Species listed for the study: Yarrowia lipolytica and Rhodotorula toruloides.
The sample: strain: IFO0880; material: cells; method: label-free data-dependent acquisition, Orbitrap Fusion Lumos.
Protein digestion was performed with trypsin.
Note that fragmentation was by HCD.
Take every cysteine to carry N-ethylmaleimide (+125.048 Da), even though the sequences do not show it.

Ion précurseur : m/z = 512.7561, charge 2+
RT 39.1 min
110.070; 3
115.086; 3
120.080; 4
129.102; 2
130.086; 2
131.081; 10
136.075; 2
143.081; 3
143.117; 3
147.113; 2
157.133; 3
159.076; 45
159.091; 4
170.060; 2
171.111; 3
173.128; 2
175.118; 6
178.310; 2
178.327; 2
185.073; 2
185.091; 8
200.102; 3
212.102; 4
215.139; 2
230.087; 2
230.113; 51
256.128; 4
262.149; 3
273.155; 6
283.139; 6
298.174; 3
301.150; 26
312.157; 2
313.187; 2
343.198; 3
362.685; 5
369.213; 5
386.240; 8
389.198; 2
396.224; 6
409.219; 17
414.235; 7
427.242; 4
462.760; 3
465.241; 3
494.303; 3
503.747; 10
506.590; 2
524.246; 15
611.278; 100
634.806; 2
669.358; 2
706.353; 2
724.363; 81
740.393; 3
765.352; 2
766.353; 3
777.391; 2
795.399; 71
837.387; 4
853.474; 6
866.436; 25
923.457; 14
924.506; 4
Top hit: TGAALSDFSR
Assignment confidence: secure, 99%
PTMs: none | Matched intensity: 85% | Bonds covered: 9 of 9 | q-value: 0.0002 | Protein's organism: Rhodotorula toruloides
Ion assignments: 611.278 y5; 724.363 y6; 795.399 y7; 230.113 b3; 159.076 b2; 301.150 b4; 866.436 y8; 409.219 y3; 524.246 y4; 923.457 y9; 131.081 a2; 503.747 p-18(2+); 386.240 a5; 414.235 b5; 175.118 y1; 273.155 a4; 396.224 b5-18; 283.139 b4-18; 362.685 y6(2+); 212.102 b3-18; 120.080 imm. F; 200.102 internal GAA; 343.198 internal AALS; 262.149 y2; 115.086 internal AA-28; 143.081 internal AA; 706.353 y6-18; 313.187 internal GAAL; 777.391 y7-18; 389.198 y7-18(2+)